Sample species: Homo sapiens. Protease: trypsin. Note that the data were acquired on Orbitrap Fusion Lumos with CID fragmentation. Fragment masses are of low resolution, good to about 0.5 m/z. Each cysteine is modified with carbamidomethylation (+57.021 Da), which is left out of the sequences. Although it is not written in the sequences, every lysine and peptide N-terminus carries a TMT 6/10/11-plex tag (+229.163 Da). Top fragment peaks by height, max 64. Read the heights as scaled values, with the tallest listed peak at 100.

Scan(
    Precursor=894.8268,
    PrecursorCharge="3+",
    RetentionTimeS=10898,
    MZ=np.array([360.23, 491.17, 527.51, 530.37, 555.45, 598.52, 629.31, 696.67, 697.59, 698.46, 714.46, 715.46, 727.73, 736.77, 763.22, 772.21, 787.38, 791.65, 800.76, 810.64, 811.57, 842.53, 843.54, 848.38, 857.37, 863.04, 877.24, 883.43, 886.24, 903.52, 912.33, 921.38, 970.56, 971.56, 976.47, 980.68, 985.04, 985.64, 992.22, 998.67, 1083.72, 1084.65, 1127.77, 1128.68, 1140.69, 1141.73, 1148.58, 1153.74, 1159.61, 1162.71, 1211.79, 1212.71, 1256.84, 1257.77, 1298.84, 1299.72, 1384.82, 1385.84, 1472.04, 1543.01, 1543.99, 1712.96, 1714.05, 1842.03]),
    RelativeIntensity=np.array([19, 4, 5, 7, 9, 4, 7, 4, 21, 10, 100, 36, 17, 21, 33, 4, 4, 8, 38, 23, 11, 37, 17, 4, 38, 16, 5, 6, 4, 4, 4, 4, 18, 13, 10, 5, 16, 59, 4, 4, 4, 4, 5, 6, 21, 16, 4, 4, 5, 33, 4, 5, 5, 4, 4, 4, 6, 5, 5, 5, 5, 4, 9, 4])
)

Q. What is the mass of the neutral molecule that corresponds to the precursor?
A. 2681.459 Da [(m/z − 1.00728) × 3].

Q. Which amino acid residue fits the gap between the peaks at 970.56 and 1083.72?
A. The step is 113.16; leucine or isoleucine (L/I) has residue mass 113.08 and matches it.

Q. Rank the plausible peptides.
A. AIIAVLSTEEQSAGLQQPSGIGQR
Confidence: high, 99%

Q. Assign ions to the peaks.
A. y3 at 360.23, y5 at 530.37, y7 at 714.46, y8 at 842.53, y9 at 970.56, y10 at 1083.72, y11 at 1140.69, y12 at 1211.79, y13 at 1298.84, b3 at 527.51, b4 at 598.52, b5 at 697.59, b6 at 810.64, b8 at 998.67, b9 at 1127.77, b10 at 1256.84, b11 at 1384.82, b12^2+ at 736.77, b13 at 1543.01, b13^2+ at 772.21, b14^2+ at 800.76, b15 at 1712.96, b15^2+ at 857.37, b8-18 at 980.68, b12-18^2+ at 727.73, b13-18^2+ at 763.22, b14-18^2+ at 791.65, b17-18^2+ or b17-17^2+ at 976.47, b5 iso1 at 698.46, y7 iso1 at 715.46, b6 iso1 at 811.57, y8 iso1 at 843.54, y9 iso1 at 971.56, y10 iso1 at 1084.65, y11 iso1 at 1141.73, b10 iso1 at 1257.77, y13 iso1 at 1299.72, b11 iso1 at 1385.84, b13 iso1 at 1543.99

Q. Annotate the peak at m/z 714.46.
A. m/z: 714.46 | Ion: y7 | Description: the last 7 residues (PSGIGQR), charge 1+

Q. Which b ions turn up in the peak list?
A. b3, b4, b5, b6, b8, b9, b10, b11, b12, b13, b14 and b15.

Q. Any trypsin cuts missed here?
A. No.

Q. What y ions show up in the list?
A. y3, y5, y7, y8, y9, y10, y11, y12 and y13.